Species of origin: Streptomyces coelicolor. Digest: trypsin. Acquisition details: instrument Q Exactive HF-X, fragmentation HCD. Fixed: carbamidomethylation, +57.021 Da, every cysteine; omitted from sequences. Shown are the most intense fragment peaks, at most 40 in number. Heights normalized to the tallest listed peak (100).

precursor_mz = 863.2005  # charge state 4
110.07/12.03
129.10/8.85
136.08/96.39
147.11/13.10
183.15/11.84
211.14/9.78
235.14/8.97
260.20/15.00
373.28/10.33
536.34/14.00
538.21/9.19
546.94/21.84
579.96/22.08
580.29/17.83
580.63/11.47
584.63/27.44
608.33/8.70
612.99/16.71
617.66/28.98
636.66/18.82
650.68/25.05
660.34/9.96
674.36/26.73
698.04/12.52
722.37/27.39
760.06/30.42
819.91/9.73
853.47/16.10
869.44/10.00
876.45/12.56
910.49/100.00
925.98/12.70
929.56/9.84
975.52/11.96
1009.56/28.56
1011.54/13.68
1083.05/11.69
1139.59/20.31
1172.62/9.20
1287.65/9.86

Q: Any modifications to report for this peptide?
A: Yep: acetylation on K13.

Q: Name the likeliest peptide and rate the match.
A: IPGVNVLVHPECK[+42.0106]HEVVAAADYVGSTEYIIK
Confidence in the match: very strong, 99%

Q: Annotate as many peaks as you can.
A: imm. H (110.07), y1-H2O (129.10), imm. Y (136.08), y1 (147.11), a2 (183.15), b2 (211.14), y2 (260.20), y3 (373.28), y4 (536.34), b15³⁺ (584.63), b16³⁺ (617.66), b17³⁺ (650.68), b18³⁺ (674.36), b19³⁺ (698.04), b21³⁺ (760.06), y7 (853.47), b15²⁺ (876.45), y8 (910.49), b16²⁺ (925.98), b9 (929.56), b17²⁺ (975.52), y9 (1009.56), b21²⁺ (1139.59), y10 (1172.62), y11 (1287.65)

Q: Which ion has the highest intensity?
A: Ion y8 is the peak at m/z 910.49: the last 8 residues (GSTEYIIK), charge 1+.

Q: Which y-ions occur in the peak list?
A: y1, y2, y3, y4, y7, y8, y9, y10 and y11.

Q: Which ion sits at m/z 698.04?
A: mz=698.04; ion=b19³⁺; description=the first 19 residues (IPGVNVLVHPECKHEVVAA), charge 3+